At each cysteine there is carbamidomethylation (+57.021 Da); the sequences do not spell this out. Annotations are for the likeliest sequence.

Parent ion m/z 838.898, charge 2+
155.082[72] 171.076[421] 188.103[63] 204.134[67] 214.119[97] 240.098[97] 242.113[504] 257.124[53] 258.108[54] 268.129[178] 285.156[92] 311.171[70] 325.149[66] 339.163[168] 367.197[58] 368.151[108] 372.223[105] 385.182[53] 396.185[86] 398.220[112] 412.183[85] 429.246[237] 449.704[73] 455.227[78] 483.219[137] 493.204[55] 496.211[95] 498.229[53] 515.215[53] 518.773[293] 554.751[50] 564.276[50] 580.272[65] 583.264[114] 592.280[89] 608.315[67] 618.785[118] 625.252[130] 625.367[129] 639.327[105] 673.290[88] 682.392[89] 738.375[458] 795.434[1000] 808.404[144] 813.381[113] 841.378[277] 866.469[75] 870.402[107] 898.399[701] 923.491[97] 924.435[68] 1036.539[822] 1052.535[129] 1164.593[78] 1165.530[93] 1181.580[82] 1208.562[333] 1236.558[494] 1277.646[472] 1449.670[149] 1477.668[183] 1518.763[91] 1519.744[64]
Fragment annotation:
* 738.38 = y6
* 1052.54 = y9
* 1181.58 = y10
* 240.10 = b2
* 368.15 = b3
* 496.21 = b4
* 625.25 = b5
* 1165.53 = b10
Rank 1: [Gln->pyro-Glu]-QQQQESQVPEEHVK (prob. 0.90)
Modified residues: cyclisation to pyroglutamate on the N-terminus | Monoisotopic mass: 1675.7802 Da | Explained intensity: 11% | Backbone bonds with an ion: 6 of 13 | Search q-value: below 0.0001 | Observed mass: 1675.781 Da | Stretches of unproven order: Q1-Q2, S6-V8, P9-E10, E11-K14

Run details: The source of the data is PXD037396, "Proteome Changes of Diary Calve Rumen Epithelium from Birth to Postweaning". Organism: Bos taurus. Sample conditions: strain: Holstein; material: rumen epithelium. Proteolysis was carried out with trypsin. Measured on Q Exactive HF (HCD).